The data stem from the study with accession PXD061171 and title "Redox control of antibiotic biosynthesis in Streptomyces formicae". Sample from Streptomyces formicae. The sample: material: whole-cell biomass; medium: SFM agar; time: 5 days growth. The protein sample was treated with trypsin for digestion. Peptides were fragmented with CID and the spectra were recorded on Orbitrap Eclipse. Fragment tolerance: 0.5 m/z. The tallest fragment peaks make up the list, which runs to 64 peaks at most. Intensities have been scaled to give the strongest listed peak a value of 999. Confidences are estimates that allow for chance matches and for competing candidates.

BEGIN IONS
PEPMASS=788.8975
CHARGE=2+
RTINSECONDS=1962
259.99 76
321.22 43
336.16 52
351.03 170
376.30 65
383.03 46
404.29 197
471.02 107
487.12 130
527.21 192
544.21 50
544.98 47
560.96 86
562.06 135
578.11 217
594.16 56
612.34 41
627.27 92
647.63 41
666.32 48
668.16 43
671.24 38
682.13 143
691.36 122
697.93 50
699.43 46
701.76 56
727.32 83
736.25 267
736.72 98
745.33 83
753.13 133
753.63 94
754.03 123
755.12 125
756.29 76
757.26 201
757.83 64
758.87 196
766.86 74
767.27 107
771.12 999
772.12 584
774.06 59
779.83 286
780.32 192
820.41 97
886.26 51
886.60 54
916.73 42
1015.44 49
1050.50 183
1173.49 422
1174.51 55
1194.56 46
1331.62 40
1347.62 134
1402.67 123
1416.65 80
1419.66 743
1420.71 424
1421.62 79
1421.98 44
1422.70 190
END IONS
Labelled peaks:
y5 527.21
y7 +TE 757.26
y8 +E 886.26
y9 +E 1015.44
y11 +GT 1173.49
b1 +(tmtpro)-V 404.29
b4 +GTE 691.36
b5 +E 820.41
b7 +TE 1050.50
b9 +SG 1194.56
b10 +H 1331.62
b10^2+ 666.32
b11 +A 1402.67
b3-H2O 544.21
a1 376.30
p-H2O^2+ 779.83
y11 13C 1174.51
Top candidate: (tmtpro)-VGTEETESGHAR
Chance of being right: 0.99
Modified residues: a TMTpro tag on the N-terminus
Formula: C58[13C]7H106N18[15N]2O25
Intensity explained: 25%
Cleavages seen: 8 of 11
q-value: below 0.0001
From protein: PRC-barrel domain-containing protein (KY5_6535, A0A291QJC0)
Position in protein: 188-199
Protein's organism: Streptomyces formicae